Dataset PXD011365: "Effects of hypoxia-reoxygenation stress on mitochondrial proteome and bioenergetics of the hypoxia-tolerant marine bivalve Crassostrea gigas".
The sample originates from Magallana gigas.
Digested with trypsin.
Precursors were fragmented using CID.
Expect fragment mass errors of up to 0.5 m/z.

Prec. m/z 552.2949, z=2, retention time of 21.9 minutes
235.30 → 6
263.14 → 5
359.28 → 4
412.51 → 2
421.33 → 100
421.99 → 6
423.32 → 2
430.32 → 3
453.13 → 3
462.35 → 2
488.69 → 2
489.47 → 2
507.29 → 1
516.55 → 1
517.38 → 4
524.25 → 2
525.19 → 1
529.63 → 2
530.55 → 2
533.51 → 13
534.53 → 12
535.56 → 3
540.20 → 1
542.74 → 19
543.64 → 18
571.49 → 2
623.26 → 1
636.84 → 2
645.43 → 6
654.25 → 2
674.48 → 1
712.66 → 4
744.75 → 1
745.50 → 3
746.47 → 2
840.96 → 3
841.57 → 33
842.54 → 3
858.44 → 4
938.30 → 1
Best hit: YVPVQSAPSR [near certain, 99%]
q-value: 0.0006
Assigned peaks:
235.30  a2
263.14  b2
359.28  y3
421.33  y8++
430.32  y4
517.38  y5
645.43  y6
674.48  b6
745.50  b7
841.57  y8
842.54  b8